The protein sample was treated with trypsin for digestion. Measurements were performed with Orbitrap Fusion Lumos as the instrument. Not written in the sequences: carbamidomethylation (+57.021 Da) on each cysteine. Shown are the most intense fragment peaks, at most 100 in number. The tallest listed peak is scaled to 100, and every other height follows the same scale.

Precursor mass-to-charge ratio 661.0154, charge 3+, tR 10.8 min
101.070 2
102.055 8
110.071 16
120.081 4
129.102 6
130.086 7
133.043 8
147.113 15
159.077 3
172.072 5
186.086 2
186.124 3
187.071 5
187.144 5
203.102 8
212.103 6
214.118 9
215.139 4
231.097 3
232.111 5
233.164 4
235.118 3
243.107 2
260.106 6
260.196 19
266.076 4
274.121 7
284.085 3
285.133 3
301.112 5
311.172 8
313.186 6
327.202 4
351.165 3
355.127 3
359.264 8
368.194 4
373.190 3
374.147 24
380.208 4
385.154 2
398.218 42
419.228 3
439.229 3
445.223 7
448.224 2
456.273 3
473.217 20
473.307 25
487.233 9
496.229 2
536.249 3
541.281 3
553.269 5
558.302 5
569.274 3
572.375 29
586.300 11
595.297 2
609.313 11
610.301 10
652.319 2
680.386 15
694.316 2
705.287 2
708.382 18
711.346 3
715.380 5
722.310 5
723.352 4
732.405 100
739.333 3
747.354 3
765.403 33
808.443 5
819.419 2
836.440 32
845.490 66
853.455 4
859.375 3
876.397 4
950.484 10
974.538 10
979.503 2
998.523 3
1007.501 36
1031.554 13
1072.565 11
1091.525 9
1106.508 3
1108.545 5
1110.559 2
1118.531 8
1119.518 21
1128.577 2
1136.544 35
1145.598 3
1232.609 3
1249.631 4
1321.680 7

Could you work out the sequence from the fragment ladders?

The 3+ precursor ion, m/z 661.0154, has neutral mass 1980.024 Da.

The y-ion series, read from the C-terminus, with a start of 19.018 (water plus a proton):
y1 147.113: +128.095 = K
y2 260.196: +113.083 = L/I
y3 359.264: +99.068 = V
y4 473.307: +114.043 = N
y5 572.375: +99.068 = V
y6 732.405: +160.030 = C(+57.02)
y7 845.490: +113.085 = L/I
y8 974.538: +129.048 = E
y9 1031.554: +57.016 = G
y10 1145.598: +114.044 = N
Gap from the last y ion to MH+: 835.43 = a stretch that the mass alone does not identify

The b series goes from the N-terminus, and its starting value is a proton (1.007):
b? 398.218: +397.211 = a stretch that the mass alone does not identify
b? 609.313: +211.095 = maybe N + P; order not shown
b? 708.382: +99.069 = V
b? 765.403: +57.021 = G
b? 836.440: +71.037 = A
b? 950.484: +114.044 = N
b? 1007.501: +57.017 = G
b? 1136.544: +129.043 = E
b? 1249.631: +113.087 = L/I

Putting the steps together: [gap 397.211][gap 211.095]VGANGELCVNVLK. This is not a full sequence. L stands for leucine or isoleucine, which have the same mass.

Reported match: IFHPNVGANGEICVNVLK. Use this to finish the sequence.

Gap 397.211 -> IFH (397.211)
Gap 211.095 -> PN (211.096)
The peptide's calculated mass is 1980.025 Da.

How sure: confident, 99%
Identified fragments:
m/z 147.113: y1
m/z 260.196: y2
m/z 359.264: y3
m/z 473.307: y4
m/z 572.375: y5
m/z 732.405: y6
m/z 845.490: y7
m/z 974.538: y8
m/z 1031.554: y9
m/z 1145.598: y10
m/z 398.218: b3
m/z 609.313: b5
m/z 708.382: b6
m/z 765.403: b7
m/z 836.440: b8
m/z 950.484: b9
m/z 1007.501: b10
m/z 1136.544: b11
m/z 1249.631: b12
m/z 129.102: y1-H2O
m/z 130.086: y1-NH3
m/z 715.380: y6-NH3
m/z 1128.577: y10-NH3
m/z 380.208: b3-H2O
m/z 819.419: b8-NH3
m/z 1118.531: b11-H2O
m/z 1119.518: b11-NH3
m/z 1232.609: b12-NH3
m/z 233.164: a2
m/z 680.386: a6
m/z 808.443: a8
m/z 979.503: a10
m/z 1108.545: a11
m/z 159.077: int(GE-CO)
m/z 172.072: int(NG)
m/z 186.086: int(AN)
m/z 186.124: int(NV-CO)
m/z 187.071: int(GE)
m/z 212.103: int(PN)
m/z 214.118: int(NV)
m/z 232.111: int(CV-CO)
m/z 235.118: int(HP)
m/z 243.107: int(GAN)
m/z 260.106: int(CV)
m/z 274.121: int(IC)
m/z 285.133: int(FH)
m/z 301.112: int(NGE)
m/z 311.172: int(PNV)
m/z 313.186: int(VNV)
m/z 327.202: int(NVL)
m/z 368.194: int(PNVG)
m/z 373.190: int(ICV)
m/z 374.147: int(CVN)
m/z 439.229: int(PNVGA)
m/z 473.217: int(CVNV)
m/z 487.233: int(ICVN)
m/z 496.229: int(FHPN)
m/z 553.269: int(PNVGAN)
m/z 102.055: imm E
m/z 110.071: imm H
m/z 120.081: imm F
m/z 133.043: imm C(cam)